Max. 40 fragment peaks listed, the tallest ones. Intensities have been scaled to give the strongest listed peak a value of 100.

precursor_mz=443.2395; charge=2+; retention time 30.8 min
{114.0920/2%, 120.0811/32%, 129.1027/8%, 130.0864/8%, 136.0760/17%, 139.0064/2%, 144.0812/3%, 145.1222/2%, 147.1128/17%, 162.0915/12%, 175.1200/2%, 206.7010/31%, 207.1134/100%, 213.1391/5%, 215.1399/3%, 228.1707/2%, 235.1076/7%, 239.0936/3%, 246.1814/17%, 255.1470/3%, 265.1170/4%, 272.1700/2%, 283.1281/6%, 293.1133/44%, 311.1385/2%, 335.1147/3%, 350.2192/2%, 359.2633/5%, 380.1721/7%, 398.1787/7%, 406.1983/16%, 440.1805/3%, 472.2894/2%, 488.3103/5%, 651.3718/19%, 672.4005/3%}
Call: SFYEIVK, firm
PTMs: none | Calculated mass: 884.4644 Da | Mass error: +0.1 ppm | From protein: DNA primase DnaG (dnaG, A0A5C0XRG5) | Residues: 309-315 | Precursor neutral mass: 884.464 Da | Order not shown by the fragments: S1-F2
Peak annotations: imm. F (120.08); y1-H2O (129.10); y1-NH3 (130.09); imm. Y (136.08); y1 (147.11); a2 (207.11); y2-H2O (228.17); b2 (235.11); y2 (246.18); internal YE-CO (265.12); internal YE (293.11); internal FY (311.14); y3 (359.26); internal YEI (406.20); internal FYE (440.18); y4 (488.31); y5 (651.37)

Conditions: The sample was taken from Pyrococcus furiosus. Structure-function study of archaeal RNA polymerase and Spt4/5 in Pyrococcus furiosus. Affinity purification-mass spectrometry compared His-tagged RNA polymerase (rpoD-tagged strain) pulldowns with a His-tag-only control strain to identify interacting proteins, four replicates each. Recorded for this sample: strain: HisOnly; material: His-tag affinity eluate from cell lysate; genotype: plasmid expressing 6xHis-tag only; treatment: pulldown bait: His-tag only (control); time: 12 hours growth; medium: half-strength SME with yeast extract, peptone, pyruvate; setting: 95 °C, anaerobic. The digestion used trypsin. Acquisition was done on Q Exactive HF.